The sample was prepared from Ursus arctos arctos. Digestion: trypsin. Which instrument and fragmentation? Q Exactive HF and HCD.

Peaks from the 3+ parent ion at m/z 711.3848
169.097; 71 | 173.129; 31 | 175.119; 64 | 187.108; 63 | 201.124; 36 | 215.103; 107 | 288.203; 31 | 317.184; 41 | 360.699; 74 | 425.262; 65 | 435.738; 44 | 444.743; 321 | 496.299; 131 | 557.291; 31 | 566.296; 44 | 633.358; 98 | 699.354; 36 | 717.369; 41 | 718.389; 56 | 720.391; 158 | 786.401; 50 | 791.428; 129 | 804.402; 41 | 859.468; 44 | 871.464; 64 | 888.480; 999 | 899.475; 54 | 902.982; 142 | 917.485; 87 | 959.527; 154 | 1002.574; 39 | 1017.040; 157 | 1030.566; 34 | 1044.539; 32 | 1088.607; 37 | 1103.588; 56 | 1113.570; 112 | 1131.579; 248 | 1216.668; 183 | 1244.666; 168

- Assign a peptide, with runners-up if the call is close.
  - VDLSFRPTQSLPASHAHLR - 99%

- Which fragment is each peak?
  888.480 → y8
444.743 → y8(2+)
1131.579 → b10
1216.668 → a11
1244.666 → b11
720.391 → y6
1017.040 → y18(2+)
959.527 → y17(2+)
902.982 → y16(2+)
496.299 → y4
791.428 → y7
1113.570 → b10-18
215.103 → b2
633.358 → y5
360.699 → y6(2+)
169.097 → PA internal
425.262 → y3
175.119 → y1
187.108 → a2
1103.588 → a10
718.389 → b6
435.738 → y8-18(2+)
566.296 → b10(2+)
859.468 → y15(2+)
317.184 → y5(2+)
1088.607 → y10
201.124 → LS internal
1044.539 → b9
557.291 → b10-18(2+)
173.129 → LS-28 internal
288.203 → y2

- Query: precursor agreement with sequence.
  Using the theoretical m/z of 711.3835, one obtains an error of +1.8 ppm.

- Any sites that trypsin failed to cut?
  None present.